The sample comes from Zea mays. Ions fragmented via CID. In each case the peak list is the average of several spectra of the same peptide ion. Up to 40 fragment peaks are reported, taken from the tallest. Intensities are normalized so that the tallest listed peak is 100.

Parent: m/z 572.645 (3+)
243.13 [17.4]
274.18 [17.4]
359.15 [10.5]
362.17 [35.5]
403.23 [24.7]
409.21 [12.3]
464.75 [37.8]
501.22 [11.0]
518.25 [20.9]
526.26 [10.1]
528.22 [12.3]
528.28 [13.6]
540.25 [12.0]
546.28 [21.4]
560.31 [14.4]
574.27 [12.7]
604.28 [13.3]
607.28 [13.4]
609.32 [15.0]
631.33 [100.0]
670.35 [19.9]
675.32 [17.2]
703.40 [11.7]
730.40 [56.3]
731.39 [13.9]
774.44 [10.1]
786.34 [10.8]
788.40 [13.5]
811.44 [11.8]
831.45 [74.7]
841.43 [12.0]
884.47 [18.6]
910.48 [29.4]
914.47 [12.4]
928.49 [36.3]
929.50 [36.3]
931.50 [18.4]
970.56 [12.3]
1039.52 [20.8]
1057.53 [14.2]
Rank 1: AIFVDLEPTVIDEVR
Match probability: 75%
Other candidates: AIFVDLEPTVIN(deam)EVR (confidence 10%)
Peak labels (best match):
243.13 [17.4] int LE
274.18 [17.4] y(2)
359.15 [10.5] ?
362.17 [35.5] int FVD
403.23 [24.7] y(3)
409.21 [12.3] ?
464.75 [37.8] y(8)^2
501.22 [11.0] y(4)-NH3
518.25 [20.9] y(4)
526.26 [10.1] ?
528.22 [12.3] ?
528.28 [13.6] b(5)-H2O
540.25 [12.0] ?
546.28 [21.4] b(5)
560.31 [14.4] ?
574.27 [12.7] ?
604.28 [13.3] ?
607.28 [13.4] ?
609.32 [15.0] ?
631.33 [100.0] y(5)
670.35 [19.9] ?
675.32 [17.2] ?
703.40 [11.7] ?
730.40 [56.3] y(6)
731.39 [13.9] y(6) M+1
774.44 [10.1] ?
786.34 [10.8] ?
788.40 [13.5] b(7)
811.44 [11.8] ?
831.45 [74.7] y(7)
841.43 [12.0] ?
884.47 [18.6] ?
910.48 [29.4] y(8)-H2O
914.47 [12.4] ?
928.49 [36.3] y(8)
929.50 [36.3] y(8) M+1
931.50 [18.4] ?
970.56 [12.3] ?
1039.52 [20.8] y(9)-H2O
1057.53 [14.2] y(9)